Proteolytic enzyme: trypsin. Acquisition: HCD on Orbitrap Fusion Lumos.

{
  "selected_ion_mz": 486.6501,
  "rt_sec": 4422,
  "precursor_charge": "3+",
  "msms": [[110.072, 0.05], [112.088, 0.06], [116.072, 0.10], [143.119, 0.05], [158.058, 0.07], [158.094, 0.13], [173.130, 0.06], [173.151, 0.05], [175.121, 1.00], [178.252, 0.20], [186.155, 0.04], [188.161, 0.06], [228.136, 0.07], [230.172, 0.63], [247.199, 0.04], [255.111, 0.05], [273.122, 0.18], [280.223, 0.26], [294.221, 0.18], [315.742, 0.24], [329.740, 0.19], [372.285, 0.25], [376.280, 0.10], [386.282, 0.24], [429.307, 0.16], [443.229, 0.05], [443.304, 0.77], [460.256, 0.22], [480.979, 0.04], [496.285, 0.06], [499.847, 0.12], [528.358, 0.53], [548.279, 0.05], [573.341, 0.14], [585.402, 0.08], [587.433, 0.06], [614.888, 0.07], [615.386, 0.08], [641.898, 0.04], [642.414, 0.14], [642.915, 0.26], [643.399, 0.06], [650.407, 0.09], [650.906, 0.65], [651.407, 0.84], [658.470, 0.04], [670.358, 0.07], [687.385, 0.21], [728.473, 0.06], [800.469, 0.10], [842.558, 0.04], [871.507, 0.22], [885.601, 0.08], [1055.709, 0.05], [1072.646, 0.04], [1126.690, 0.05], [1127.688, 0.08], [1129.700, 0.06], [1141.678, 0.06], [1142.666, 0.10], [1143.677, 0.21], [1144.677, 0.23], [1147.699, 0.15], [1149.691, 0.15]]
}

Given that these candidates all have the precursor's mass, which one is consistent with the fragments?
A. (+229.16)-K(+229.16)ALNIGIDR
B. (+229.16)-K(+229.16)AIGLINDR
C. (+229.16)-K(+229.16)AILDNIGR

(A)
Looking at matched b and y ions, we get 17 for A, 10 for B and 10 for C.

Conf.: confident
Fragment matches: 175.12 y1; 443.30 b4^2; 230.17 cleaved tag; 528.36 b6^2; 386.28 b3^2; 460.26 y4; 871.51 y8; 687.39 y6; 329.74 b2^2; 294.22 b1^2; 273.12 y2-17; 642.41 b8^2; 573.34 y5; 158.09 y1-17; 499.85 b5^2; 800.47 y7; 885.60 b4; 670.36 y6-17; 228.14 internal LN; 112.09 imm R-17; 587.43 b1; 443.23 y4-17; 1055.71 b6; 480.98 precursor-17^3; 658.47 b2